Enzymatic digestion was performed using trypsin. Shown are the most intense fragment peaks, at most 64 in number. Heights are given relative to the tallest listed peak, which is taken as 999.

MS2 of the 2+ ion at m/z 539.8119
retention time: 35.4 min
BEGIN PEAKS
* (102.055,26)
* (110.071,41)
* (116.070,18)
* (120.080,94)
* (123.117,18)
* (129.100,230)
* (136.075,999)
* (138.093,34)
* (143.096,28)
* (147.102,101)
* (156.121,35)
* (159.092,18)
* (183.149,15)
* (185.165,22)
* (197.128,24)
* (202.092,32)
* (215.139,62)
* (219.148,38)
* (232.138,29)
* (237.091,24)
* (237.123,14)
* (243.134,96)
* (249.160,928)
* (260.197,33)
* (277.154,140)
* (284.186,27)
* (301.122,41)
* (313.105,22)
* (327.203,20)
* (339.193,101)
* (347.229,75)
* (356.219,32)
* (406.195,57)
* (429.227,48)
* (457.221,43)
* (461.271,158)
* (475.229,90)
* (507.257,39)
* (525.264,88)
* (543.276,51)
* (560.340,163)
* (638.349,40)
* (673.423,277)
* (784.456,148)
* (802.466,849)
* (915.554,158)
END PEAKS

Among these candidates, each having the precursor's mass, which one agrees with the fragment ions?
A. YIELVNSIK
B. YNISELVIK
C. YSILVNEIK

A - YIELVNSIK.

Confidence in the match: 0.99
Peak identities: imm Y at 136.075, a_2 at 249.160, y_7 at 802.466, y_6 at 673.423, y_5 at 560.340, y_4 at 461.271, y_8 at 915.554, y_7-H2O at 784.456, b_2 at 277.154, IE internal at 243.134, y_3 at 347.229, IE-CO internal at 215.139, b_3 at 406.195, y_2 at 260.197, IEL internal at 356.219, imm E at 102.055, LVN internal at 327.203